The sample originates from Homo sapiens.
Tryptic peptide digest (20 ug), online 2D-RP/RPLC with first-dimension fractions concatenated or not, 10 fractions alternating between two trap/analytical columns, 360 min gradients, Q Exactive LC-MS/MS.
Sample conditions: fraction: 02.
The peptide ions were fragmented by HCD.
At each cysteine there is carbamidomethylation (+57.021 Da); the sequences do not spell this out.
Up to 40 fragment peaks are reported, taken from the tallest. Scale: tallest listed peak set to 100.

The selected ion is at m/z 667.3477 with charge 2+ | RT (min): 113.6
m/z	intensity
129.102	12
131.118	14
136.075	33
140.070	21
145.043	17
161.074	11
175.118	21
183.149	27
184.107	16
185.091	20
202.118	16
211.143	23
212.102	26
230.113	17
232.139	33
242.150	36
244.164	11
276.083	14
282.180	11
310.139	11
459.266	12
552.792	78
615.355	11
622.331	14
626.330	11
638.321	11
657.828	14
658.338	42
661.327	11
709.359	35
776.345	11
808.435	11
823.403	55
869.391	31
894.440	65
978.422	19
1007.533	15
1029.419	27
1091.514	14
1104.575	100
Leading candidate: QTPLAGQQFTSR
Estimated probability: 0.99
Modified residues: none | Calculated mass: 1332.6786 Da | Intensity explained: 57% | From protein: Four and a half LIM domains protein 3 (FHL3, Q13643) | Species: Homo sapiens | Neutral mass: 1332.681 Da | Residues whose order the peaks leave open: Q1-T2, G6-Q7, Q8-S11
Fragment ions:
129.102	12	none
131.118	14	none
136.075	33	none
140.070	21	none
145.043	17	none
161.074	11	none
175.118	21	y1
183.149	27	internal PL-CO
184.107	16	none
185.091	20	none
202.118	16	a2
211.143	23	internal PL
212.102	26	b2-H2O
230.113	17	b2
232.139	33	none
242.150	36	internal LAG
244.164	11	none
276.083	14	none
282.180	11	internal PLA
310.139	11	b3-NH3
459.266	12	none
552.792	78	y10^2
615.355	11	none
622.331	14	none
626.330	11	none
638.321	11	y5
657.828	14	none
658.338	42	precursor-H2O^2
661.327	11	none
709.359	35	none
776.345	11	none
808.435	11	none
823.403	55	y7
869.391	31	none
894.440	65	y8
978.422	19	none
1007.533	15	y9
1029.419	27	none
1091.514	14	none
1104.575	100	y10